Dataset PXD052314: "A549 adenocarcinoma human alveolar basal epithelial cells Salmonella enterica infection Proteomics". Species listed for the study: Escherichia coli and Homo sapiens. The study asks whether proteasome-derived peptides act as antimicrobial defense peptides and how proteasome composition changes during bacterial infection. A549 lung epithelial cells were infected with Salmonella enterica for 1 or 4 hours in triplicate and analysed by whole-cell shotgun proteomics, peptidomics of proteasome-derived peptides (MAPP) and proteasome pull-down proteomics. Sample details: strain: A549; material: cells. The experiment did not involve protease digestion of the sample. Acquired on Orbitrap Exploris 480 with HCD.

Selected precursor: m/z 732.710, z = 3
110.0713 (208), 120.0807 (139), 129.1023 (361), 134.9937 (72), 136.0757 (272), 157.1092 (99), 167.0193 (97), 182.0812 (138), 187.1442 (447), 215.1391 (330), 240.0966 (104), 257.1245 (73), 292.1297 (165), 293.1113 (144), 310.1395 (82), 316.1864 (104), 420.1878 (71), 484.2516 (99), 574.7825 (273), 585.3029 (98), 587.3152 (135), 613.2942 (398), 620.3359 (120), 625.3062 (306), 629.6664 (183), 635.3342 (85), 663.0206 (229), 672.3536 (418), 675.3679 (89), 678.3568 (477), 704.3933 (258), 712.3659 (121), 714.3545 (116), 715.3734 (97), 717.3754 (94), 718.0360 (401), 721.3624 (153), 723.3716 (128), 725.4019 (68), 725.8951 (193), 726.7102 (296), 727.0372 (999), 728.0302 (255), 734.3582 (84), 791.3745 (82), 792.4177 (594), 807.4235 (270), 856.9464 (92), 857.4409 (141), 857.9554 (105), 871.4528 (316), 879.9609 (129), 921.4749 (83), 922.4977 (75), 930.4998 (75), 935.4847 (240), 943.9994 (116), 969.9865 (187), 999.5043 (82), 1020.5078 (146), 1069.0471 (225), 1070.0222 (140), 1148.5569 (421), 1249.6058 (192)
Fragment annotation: y1 at 182.08 | y2 at 310.14 | y12(2+) at 792.42 | y13(2+) at 856.95 | y15(2+) at 969.99 | y16(2+) at 1020.51 | b4 at 484.25 | b5 at 613.29 | b14(2+) at 879.96 | b15(2+) at 944.00 | y2-H2O at 292.13 | y2-NH3 at 293.11 | y3-H2O at 420.19 | b11-NH3(2+) at 675.37 | b12-H2O(2+) at 725.40 | b12-NH3(2+) at 725.90 | b13-NH3(2+) at 807.42 | b14-NH3(2+) at 871.45 | b15-NH3(2+) at 935.48 | b16-NH3(2+) at 999.50 | a5 at 585.30 | prec-H2O(3+) at 726.71 | prec-NH3(3+) at 727.04 | imm Y at 136.08 | y13(2+) isotope at 857.44
What it could be: {"RTPEEIRRISQTYQQQY": "99%"}
Bond coverage: 7 of 16 | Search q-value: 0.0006 | Source protein: Annexin A4 (ANXA4, P09525) | Observed mass: 2195.108 Da | Order not shown by the fragments: P3-E4, I6-Q14